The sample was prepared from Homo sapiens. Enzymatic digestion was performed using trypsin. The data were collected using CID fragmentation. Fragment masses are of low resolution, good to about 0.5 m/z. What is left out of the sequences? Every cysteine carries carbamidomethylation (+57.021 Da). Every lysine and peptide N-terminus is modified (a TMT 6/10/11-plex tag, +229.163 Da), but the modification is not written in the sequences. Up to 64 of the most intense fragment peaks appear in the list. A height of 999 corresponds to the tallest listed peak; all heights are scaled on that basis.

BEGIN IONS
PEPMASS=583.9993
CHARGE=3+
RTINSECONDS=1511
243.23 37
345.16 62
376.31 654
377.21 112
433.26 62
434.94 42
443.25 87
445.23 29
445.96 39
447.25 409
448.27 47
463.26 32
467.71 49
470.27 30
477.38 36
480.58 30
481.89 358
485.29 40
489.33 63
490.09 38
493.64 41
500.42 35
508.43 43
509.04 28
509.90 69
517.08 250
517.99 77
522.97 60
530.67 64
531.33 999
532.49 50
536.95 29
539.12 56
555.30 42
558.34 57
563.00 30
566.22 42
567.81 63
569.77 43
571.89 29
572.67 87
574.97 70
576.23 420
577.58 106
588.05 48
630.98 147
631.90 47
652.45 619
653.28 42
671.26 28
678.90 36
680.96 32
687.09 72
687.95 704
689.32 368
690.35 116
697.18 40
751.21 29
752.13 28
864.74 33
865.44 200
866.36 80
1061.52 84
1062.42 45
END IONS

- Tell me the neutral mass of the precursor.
  Neutral mass: 1748.976 Da; formula: (m/z − 1.00728) × 3.

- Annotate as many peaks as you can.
  376.31 y_1 +K; 447.25 y_2 +A; 576.23 y_3 +E; 689.32 y_4 +L; 443.25 y_6(2+) +PV; 500.42 y_7(2+) +N; 751.21 b_4; 865.44 b_5 +N; 481.89 b_6(2+) +P; 1061.52 b_7 +V; 531.33 b_7(2+); 652.45 b_9(2+) +LE; 687.95 b_10(2+) +A; 558.34 y_3-H2O; 377.21 y_1 M+1; 448.27 y_2 M+1; 690.35 y_4 M+1; 866.36 b_5 M+1; 1062.42 b_7 M+1

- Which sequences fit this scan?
  1. TQYENPVLEAK (99%)

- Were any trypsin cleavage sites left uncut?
  None were missed.

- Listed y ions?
  y1, y2, y3, y4, y6 and y7.

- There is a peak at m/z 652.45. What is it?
  The identity of the m/z 652.45 peak is b_9(2+): the first 9 residues (TQYENPVLE), charge 2+.

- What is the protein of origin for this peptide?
  Membrane-associated guanylate kinase, WW and PDZ domain-containing protein 1 (MAGI1, Q96QZ7), residues 385 to 395.